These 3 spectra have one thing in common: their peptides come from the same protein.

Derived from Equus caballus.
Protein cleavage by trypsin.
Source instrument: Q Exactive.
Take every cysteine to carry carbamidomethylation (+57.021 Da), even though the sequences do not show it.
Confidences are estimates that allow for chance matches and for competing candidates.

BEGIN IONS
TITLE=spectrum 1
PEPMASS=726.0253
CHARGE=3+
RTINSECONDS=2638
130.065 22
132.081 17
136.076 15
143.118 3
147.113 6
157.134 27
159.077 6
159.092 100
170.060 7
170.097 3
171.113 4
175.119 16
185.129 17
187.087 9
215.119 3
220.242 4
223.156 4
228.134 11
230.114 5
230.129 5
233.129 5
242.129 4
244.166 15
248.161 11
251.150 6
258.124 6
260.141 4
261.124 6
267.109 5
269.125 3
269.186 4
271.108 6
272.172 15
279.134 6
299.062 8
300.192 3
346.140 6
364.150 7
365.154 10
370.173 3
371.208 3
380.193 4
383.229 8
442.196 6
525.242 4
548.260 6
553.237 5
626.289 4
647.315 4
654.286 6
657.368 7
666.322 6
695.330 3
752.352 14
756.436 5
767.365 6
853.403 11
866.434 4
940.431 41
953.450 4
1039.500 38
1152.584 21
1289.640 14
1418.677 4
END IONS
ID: LAWTGTQEHLVSTGFNQMR (0.99)
Assigned peaks: {"imm. W": 159.092, "y8": 940.431, "y9": 1039.500, "a2": 157.134, "y10": 1152.584, "b2": 185.129, "y1": 175.119, "y11": 1289.640, "y6": 752.352, "y7": 853.403, "y4": 548.260, "internal HL": 251.150, "internal AW": 258.124, "internal TG": 159.077, "internal EH": 267.109, "internal AW-28": 230.129, "internal TQ": 230.114, "y12": 1418.677, "internal HL-28": 223.156, "internal EHL": 380.193, "internal LVS": 300.192, "y5": 695.330, "b3": 371.208}

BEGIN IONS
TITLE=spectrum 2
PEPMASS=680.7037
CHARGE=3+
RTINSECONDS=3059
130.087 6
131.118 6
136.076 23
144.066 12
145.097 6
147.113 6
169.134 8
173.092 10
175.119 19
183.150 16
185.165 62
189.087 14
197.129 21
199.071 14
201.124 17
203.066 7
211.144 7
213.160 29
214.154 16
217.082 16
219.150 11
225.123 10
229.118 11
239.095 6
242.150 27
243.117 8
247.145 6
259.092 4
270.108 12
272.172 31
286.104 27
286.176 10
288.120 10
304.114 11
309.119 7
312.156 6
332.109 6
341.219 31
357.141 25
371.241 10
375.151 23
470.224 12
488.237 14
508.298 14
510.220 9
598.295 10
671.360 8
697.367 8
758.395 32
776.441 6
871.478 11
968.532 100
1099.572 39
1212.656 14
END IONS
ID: VLQLSDTAIMPISYHVPR (0.99)
Assigned peaks: {"y8": 968.532, "a2": 185.165, "y9": 1099.572, "y6": 758.395, "y2": 272.172, "b3": 341.219, "b2": 213.160, "internal LQ": 242.150, "internal SDT-18": 286.104, "internal SDTA": 375.151, "imm. Y": 136.076, "internal VP": 197.129, "y1": 175.119, "internal LS": 201.124, "internal LQ-28": 214.154, "internal DT": 217.082, "internal PI-28": 183.150, "internal DT-18": 199.071, "y4": 508.298, "y10": 1212.656, "internal DT-28": 189.087, "internal DTA-18": 270.108, "y7": 871.478, "internal SDT": 304.114, "internal TA": 173.092, "y3": 371.241, "internal TAI": 286.176, "internal DTA": 288.120, "internal PISYH": 598.295, "y5": 671.360, "internal PISYHV": 697.367, "internal VP-28": 169.134, "internal SD": 203.066, "internal PI": 211.144, "internal TA-28": 145.097}

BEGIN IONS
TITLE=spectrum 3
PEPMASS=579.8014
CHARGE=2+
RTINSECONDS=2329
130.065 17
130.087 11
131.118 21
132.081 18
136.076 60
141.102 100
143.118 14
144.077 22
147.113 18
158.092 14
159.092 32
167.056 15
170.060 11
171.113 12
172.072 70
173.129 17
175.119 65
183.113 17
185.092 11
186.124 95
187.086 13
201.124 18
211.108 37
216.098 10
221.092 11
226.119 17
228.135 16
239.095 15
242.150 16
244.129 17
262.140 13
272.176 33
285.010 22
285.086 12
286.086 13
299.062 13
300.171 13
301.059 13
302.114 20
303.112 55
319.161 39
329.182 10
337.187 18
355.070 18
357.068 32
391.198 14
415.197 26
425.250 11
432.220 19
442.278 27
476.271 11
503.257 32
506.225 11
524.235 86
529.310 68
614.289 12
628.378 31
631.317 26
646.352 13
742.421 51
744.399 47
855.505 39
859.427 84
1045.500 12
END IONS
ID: IWDLQAGAER (0.99)
Assigned peaks: {"y8": 859.427, "y1": 175.119, "y7": 744.399, "a2": 272.176, "imm. W": 159.092, "y5": 503.257, "b3": 415.197, "y6": 631.317, "y4": 432.220, "y1-17": 158.092, "b2": 300.171, "y6-17": 614.289, "y9": 1045.500}

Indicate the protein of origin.
Coronin (CORO7, F7ALQ9).

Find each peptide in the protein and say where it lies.
LAWTGTQEHLVSTGFNQMR (218-236), VLQLSDTAIMPISYHVPR (330-347), IWDLQAGAER (619-628).

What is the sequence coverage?
5% of the protein: 47 of 1008 residues.